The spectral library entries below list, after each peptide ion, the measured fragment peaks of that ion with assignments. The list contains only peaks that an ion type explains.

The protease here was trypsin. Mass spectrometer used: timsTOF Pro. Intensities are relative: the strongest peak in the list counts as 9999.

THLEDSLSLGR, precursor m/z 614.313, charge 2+
239.109:1544 b2
251.145:276 int. HL
334.183:492 b3-H2O
352.194:2036 b3
432.253:1035 y4
545.336:596 y5
563.788:3950 y10++
578.251:298 b5-H2O
596.255:854 b5
605.308:581 precursor-H2O++
632.365:2907 y6
683.286:266 b6
729.378:295 y7-H2O
747.390:2915 y7
796.380:415 b7
858.420:467 y8-H2O
865.392:245 b8-H2O
876.434:7221 y8
883.397:406 b8
971.496:471 y9-H2O
989.514:9999 y9
Estimated probability: 99%

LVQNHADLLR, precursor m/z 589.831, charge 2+
401.285:1467 y3
474.750:1268 y8-H2O++
475.243:2484 y8-NH3++
483.749:1992 y8++
516.313:2191 y4
524.776:2390 y9-NH3++
533.287:2903 y9++
533.790:3720 y9++ isotope
587.351:4455 y5
592.317:1572 b5
724.402:9999 y6
838.443:7128 y7
949.474:5912 y8-NH3
966.504:4843 y8
Estimated probability: 99%

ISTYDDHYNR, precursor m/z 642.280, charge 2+
279.095:1661 int. YD
284.155:1292 b3-H2O
289.159:1748 y2
352.655:1286 y5++
452.218:3743 y3
491.702:4915 y7++
533.218:1378 y8-H2O++
533.716:1523 y8-NH3++
542.221:2734 y8++
542.727:3051 y8++ isotope
576.731:1321 y9-H2O++
577.230:2625 y9-NH3++
585.738:7125 y9++
586.239:9506 y9++ isotope
589.276:9999 y4
633.264:2803 precursor-H2O++
704.305:7155 y5
801.326:1165 y6-H2O
819.329:8430 y6
982.394:6518 y7
1083.440:6554 y8
1170.467:7317 y9
Estimated probability: 99%

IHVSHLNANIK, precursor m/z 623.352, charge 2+
251.148:1774 b2
437.247:1731 b4
493.757:5340 b9++
498.283:1702 y9++
566.808:3768 y10++
672.404:2193 y6
809.456:2842 y7
872.468:2367 b8
896.483:9999 y8
995.550:3912 y9
Estimated probability: 99%